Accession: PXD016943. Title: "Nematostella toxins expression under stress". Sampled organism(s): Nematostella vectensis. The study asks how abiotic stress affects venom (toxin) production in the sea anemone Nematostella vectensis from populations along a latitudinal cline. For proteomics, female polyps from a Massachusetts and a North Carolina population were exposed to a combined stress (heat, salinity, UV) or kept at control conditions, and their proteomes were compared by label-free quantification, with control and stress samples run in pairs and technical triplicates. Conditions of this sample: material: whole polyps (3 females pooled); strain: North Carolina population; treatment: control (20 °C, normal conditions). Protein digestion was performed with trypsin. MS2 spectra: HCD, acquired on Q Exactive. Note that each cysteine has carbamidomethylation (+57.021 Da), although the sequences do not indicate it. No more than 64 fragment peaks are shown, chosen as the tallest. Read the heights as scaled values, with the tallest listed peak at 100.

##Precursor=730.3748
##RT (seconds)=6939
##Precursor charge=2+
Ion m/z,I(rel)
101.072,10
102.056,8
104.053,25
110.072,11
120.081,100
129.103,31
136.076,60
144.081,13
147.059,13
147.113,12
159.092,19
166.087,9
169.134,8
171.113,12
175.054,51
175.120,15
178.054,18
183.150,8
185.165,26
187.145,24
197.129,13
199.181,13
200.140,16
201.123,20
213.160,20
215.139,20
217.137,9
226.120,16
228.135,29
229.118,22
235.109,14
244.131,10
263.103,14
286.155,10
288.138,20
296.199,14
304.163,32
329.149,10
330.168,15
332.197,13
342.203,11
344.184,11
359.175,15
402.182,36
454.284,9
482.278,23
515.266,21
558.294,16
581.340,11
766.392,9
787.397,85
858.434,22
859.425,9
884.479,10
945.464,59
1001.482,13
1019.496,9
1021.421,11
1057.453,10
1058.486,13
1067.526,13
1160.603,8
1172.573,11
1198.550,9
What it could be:
1. [+43.0058]-MINLSAPGTIDER (prob. 0.90)
Formula: C60H102N18O22S | Calculated mass: 1458.7137 Da | Mass error: +14.6 ppm | Share of listed intensity explained: 34% | Bonds covered: 8 of 12 | Source protein: Uncharacterized protein (NEMVEDRAFT_v1g167354, A7S7E1) | Organism: Nematostella vectensis
Fragment matches: 102.056 = E immonium, 104.053 = M immonium, 147.059 = a1, 175.054 = b1, 175.120 = y1, 226.120 = int APG, 286.155 = y2-H2O, 288.138 = b2, 304.163 = y2, 330.168 = int TID, 402.182 = b3, 515.266 = b4, 787.397 = y7, 858.434 = y8, 945.464 = y9